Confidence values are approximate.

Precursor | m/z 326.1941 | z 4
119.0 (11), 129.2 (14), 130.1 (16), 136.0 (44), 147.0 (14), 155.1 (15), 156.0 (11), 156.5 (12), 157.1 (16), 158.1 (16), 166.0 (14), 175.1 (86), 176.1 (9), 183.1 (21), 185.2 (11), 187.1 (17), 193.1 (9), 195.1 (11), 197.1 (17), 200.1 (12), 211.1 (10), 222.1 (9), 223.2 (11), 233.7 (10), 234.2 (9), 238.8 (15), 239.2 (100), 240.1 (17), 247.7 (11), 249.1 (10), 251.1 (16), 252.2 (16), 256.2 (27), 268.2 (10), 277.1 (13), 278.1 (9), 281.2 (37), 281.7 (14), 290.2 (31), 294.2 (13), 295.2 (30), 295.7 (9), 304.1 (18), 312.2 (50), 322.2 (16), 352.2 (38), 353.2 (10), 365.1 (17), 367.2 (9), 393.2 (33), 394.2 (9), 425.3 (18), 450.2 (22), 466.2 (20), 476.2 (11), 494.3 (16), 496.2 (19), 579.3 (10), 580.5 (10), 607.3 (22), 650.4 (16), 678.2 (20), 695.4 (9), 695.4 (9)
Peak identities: {"175.1": "y1", "312.2": "y2", "425.3": "y3", "496.2": "y4", "695.4": "y6", "256.2": "b2", "393.2": "b3", "494.3": "b4", "247.7": "b4²⁺", "607.3": "b5", "158.1": "y1-NH3", "476.2": "b4-H2O", "157.1": "y1-H2O or y2²⁺", "295.2": "y2-NH3 or b5-H2O²⁺", "394.2": "b3 13C"}
Plausible peptides:
1. VRHTLAQALHR | very strong, 99%
Calculated mass: 1300.7476 Da; Explained intensity: 31%; Backbone bonds with an ion: 8 of 10; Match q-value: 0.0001; Protein: Asparagine--tRNA ligase (asnS, P58694); Location: 140-150

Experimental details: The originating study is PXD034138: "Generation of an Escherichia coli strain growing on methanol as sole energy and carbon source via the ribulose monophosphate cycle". The material is from Escherichia coli. Cleavage enzyme: trypsin. Source instrument: Orbitrap Fusion Lumos. Fragment masses are of low resolution, good to about 0.5 m/z.